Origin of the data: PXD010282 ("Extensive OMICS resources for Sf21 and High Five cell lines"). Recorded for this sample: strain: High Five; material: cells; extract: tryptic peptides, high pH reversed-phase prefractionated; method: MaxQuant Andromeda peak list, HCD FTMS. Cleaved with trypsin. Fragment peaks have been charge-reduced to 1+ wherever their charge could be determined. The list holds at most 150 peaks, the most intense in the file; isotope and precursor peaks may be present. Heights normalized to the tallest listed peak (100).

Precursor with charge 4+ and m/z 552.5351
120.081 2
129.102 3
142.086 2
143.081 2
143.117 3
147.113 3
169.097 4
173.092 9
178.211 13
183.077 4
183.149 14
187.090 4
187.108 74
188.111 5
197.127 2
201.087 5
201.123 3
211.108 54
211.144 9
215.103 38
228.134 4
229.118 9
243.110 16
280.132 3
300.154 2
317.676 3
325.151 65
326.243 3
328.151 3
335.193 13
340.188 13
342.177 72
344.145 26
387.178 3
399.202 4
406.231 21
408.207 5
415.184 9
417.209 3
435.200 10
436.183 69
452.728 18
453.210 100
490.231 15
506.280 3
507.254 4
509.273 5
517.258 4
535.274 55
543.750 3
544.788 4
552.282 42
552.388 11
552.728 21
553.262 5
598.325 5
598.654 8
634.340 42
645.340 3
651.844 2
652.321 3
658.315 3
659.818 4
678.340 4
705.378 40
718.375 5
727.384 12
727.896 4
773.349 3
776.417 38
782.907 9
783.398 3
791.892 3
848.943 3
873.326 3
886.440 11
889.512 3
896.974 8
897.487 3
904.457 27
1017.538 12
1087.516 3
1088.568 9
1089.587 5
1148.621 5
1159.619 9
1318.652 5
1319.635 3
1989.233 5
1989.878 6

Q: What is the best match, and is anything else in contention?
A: DVEAPLEPAHSTAIAAVEASTK - confident, 99%

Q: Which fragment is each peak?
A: 147.113 is y1+, 335.193 is y3+, 406.231 is y4+, 535.274 is y5+, 634.340 is y6+, 317.676 is y6++, 705.378 is y7+, 776.417 is y8+, 889.512 is y9+, 1148.621 is y12+, 727.384 is y15++, 896.974 is y18++, 598.325 is y18+++, 215.103 is b2+, 344.145 is b3+, 415.184 is b4+, 1318.652 is b13+, 659.818 is b13++, 129.102 is y1-H2O+, 517.258 is y5-H2O+, 718.375 is y15-H2O++, 782.907 is y16-H2O++, 783.398 is y16-NH3++, 904.457 is b9-H2O+, 187.108 is a2+, 143.081 is AA internal, 169.097 is AP internal, 173.092 is TA internal, 183.077 is EA-H2O internal, 183.149 is PL-CO internal, 201.087 is EA internal, 201.123 is VE-CO internal, 211.108 is VE-H2O internal, 211.144 is PL internal, 229.118 is VE internal, 300.154 is VEA internal, 340.188 is PLE internal, 435.200 is EPAH internal, 645.340 is PLEPAH internal, 188.111 is a2+ 13C, 598.654 is y18+++ 13C

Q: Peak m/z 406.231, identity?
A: The peak at m/z 406.231 is the ion y4+, which here means the last 4 residues (ASTK), charge 1+.

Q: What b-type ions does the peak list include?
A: b2, b3, b4 and b13.